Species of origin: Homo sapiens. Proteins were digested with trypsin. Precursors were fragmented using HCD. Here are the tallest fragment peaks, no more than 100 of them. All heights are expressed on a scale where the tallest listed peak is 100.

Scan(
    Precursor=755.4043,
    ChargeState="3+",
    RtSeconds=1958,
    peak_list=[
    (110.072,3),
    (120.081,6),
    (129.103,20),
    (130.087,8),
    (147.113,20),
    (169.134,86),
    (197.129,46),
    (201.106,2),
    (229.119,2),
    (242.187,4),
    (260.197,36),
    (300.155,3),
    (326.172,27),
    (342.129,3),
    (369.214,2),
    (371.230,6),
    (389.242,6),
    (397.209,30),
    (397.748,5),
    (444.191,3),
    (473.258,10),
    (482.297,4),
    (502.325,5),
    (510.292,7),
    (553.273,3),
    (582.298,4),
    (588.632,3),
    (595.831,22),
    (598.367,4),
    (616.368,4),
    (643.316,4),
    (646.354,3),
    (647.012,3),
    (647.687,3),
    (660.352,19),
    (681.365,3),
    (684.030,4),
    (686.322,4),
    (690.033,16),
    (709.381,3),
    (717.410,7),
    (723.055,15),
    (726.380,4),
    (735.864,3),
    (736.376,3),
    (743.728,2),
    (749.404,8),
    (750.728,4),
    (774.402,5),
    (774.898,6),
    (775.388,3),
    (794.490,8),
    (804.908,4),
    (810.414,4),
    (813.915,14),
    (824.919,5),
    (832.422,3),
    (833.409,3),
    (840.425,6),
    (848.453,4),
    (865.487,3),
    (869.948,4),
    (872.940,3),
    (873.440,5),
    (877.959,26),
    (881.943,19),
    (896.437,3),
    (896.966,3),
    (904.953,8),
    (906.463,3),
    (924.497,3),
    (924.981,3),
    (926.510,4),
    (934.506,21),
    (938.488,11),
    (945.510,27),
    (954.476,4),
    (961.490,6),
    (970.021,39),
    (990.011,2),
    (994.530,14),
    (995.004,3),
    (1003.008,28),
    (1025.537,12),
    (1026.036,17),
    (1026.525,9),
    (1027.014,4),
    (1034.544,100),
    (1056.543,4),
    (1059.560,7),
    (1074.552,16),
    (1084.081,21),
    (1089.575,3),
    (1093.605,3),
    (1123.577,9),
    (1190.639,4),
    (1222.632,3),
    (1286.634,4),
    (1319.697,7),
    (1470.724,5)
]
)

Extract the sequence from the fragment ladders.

Converting the precursor at m/z 755.4043 (3+) to neutral mass gives 2263.191 Da.

y ladder from the C-terminus, baseline water + proton = 19.018:
y1 147.113: +128.095 = K
y2 260.197: +113.084 = L/I
y3 389.242: +129.045 = E
y4 502.325: +113.083 = L/I
y5 616.368: +114.043 = N
y6 717.410: +101.042 = T
y7 848.453: +131.043 = M
y8 945.510: +97.057 = P
y9 1074.552: +129.042 = E
y11 1286.634: +212.082 = a gap that fits D + P (order open)
y13 1470.724: +184.090 = a gap that fits P + S (order open)
Last y -> MH+ (whole peptide): 793.47 = unidentified residues

Take a proton (1.007) as the start and read the b series from the N-terminus:
b2 197.129: +196.122 = a gap that fits P + V (order open)
b3 326.172: +129.043 = E
b4 397.209: +71.037 = A
b5 510.292: +113.083 = L/I
b7 794.490: +284.198 = a gap that fits K + R (order open)
b? 1319.697: +525.207 = unidentified residues

Result: <196.122>EAL<284.198><184.090><212.082>EPMTNLELK, incomplete where a mass is shown. L is written for L/I.

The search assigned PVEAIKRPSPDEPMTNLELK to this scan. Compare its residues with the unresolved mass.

- PV: calculated 196.121, observed 196.122
- KR: calculated 284.196, observed 284.198
- PS: calculated 184.085, observed 184.090
- PD: calculated 212.080, observed 212.082
Whole peptide: calculated 2263.188 Da, measured 2263.191.

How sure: almost certain, 99%
Annotated peaks: 147.113: y1; 260.197: y2; 389.242: y3; 502.325: y4; 616.368: y5; 717.410: y6; 848.453: y7; 945.510: y8; 473.258: y8++; 1074.552: y9; 1286.634: y11; 1470.724: y13; 735.864: y13++; 813.915: y14++; 877.959: y15++; 934.506: y16++; 970.021: y17++; 647.012: y17+++; 1034.544: y18++; 690.033: y18+++; 1084.081: y19++; 723.055: y19+++; 197.129: b2; 326.172: b3; 397.209: b4; 510.292: b5; 794.490: b7; 397.748: b7++; 595.831: b11++; 1319.697: b12; 660.352: b12++; 774.402: b14++; 824.919: b15++; 881.943: b16++; 938.488: b17++; 1003.008: b18++; 1059.560: b19++; 129.103: y1-H2O; 130.087: y1-NH3; 242.187: y2-H2O; 371.230: y3-H2O; 1056.543: y9-H2O; 804.908: y14-H2O++; 1025.537: y18-H2O++; 1026.036: y18-NH3++; 872.940: b16-H2O++; 873.440: b16-NH3++; 169.134: a2; 369.214: a4; 482.297: a5; 749.404: precursor-H2O+++; 229.119: int VE; 300.155: int VEA; 342.129: int PDE; 444.191: int PMTN; 686.322: int PMTNLE; 774.898: b14++ 13C